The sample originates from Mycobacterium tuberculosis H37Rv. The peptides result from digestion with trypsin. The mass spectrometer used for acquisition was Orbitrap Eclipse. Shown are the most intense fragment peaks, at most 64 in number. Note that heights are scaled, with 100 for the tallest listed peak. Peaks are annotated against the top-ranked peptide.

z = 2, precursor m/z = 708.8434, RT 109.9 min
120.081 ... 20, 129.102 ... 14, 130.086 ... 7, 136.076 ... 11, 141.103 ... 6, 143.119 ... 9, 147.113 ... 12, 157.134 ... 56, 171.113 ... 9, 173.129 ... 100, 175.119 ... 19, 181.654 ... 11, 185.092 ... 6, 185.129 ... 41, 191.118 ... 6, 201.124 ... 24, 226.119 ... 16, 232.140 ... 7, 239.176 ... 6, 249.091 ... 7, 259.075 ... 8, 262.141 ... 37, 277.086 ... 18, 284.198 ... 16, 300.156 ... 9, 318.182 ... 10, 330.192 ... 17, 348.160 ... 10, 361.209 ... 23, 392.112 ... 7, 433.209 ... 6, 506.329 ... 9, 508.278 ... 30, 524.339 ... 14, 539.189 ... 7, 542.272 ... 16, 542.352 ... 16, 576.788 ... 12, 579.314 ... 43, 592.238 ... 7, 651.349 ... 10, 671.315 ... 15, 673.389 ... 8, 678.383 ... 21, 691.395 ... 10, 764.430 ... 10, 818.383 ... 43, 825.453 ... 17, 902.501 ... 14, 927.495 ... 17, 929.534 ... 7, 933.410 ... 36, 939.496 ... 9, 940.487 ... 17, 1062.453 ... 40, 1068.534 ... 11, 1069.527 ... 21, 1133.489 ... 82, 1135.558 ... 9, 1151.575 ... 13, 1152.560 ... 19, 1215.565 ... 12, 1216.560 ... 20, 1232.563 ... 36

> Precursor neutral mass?
1415.672 Da, i.e. (m/z − 1.00728) × 2.

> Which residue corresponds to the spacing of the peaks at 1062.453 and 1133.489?
The gap comes to 71.036. The residue that fits is alanine (A), residue mass 71.037.

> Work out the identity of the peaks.
175.119 is y1, 232.140 is y2, 542.272 is y4, 671.315 is y5, 818.383 is y6, 933.410 is y7, 1062.453 is y8, 1133.489 is y9, 1232.563 is y10, 185.129 is b2, 284.198 is b3, 157.134 is a2, 300.156 is internal VAE, 120.081 is Imm-F, 136.076 is Imm-Y

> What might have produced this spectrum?
ALVAEDFEFYGR
Match confidence: almost certain
Alternative assignments: none
Another precursor seems to contribute: TVM(ox)ENFVAFVDK [z=2] - 147.113 is y1, 201.124 is b2, 262.141 is y2, 348.160 is b3, 361.209 is y3, 508.278 is y4, 579.314 is y5, 678.383 is y6, 825.453 is y7, 939.496 is y8, 1068.534 is y9, 1215.565 is y10